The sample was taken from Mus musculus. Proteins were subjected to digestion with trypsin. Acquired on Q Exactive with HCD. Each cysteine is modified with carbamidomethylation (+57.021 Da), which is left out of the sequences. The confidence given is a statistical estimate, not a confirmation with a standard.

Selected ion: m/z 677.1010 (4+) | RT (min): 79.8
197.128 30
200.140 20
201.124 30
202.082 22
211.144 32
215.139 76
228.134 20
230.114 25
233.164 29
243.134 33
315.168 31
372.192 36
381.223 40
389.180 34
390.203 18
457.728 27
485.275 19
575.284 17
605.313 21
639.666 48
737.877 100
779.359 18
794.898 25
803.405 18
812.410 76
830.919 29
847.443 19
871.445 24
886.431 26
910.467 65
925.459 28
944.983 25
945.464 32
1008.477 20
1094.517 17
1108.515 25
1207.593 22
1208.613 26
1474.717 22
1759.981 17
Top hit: EIFISNITQANPGIVTCLESHPHK
P(correct): 90%
Mods: only the fixed ones
Matched intensity: 39%
Bonds covered: 10 of 23
Protein: Ubiquitin-like modifier-activating enzyme 6 (Uba6, Q8C7R4)
Taxon: Mus musculus
Observed mass: 2704.375 Da
Residues whose order the peaks leave open: E1-I2, I4-I7, T8-A10, P12-I14, T16-C17, L18-E19, S20-H21, P22-K24
Identified fragments: [(215.139, "a2"), (243.134, "b2"), (315.168, "internal ISN"), (372.192, "b3-H2O"), (381.223, "y3"), (390.203, "b3"), (485.275, "b4-H2O"), (605.313, "y5"), (737.877, "y13²⁺"), (794.898, "y14²⁺"), (847.443, "y7"), (944.983, "y17²⁺"), (1108.515, "y9"), (1207.593, "y10")]